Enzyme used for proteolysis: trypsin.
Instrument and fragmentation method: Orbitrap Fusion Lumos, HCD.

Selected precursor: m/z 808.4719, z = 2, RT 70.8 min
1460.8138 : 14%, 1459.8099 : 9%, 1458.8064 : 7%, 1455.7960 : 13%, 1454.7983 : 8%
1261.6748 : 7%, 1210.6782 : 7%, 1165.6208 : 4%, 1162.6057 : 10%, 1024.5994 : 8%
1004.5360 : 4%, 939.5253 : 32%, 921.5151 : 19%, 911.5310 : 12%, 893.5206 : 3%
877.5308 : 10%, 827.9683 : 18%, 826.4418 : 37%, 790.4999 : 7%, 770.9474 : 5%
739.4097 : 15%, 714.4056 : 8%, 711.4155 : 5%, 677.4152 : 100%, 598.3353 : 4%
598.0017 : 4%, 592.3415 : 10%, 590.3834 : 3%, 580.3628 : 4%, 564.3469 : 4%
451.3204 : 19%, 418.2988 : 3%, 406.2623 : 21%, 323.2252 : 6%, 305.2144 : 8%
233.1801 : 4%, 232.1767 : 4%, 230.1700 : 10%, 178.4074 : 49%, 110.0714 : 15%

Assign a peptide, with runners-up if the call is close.
1) (+304.21)-TWFSIPEK(+304.21) (prob. 99%)

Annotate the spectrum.
  451.32 y1
  580.36 y2
  677.42 y3
  790.50 y4
  877.53 y5
  1024.60 y6
  1210.68 y7
  406.26 b1
  592.34 b2
  739.41 b3
  826.44 b4
  939.53 b5
  1165.62 b7
  921.52 b5-H2O
  564.35 a2
  711.42 a3
  911.53 a5
  305.21 whole tag

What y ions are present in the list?
y1, y2, y3, y4, y5, y6 and y7.

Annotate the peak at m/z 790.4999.
The ion observed at m/z 790.4999 is y4. It represents the last 4 residues (IPEK), charge 1+.

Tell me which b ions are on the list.
b1, b2, b3, b4, b5 and b7.

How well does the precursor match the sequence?
+1.6 ppm, based on a calculated m/z of 808.4706.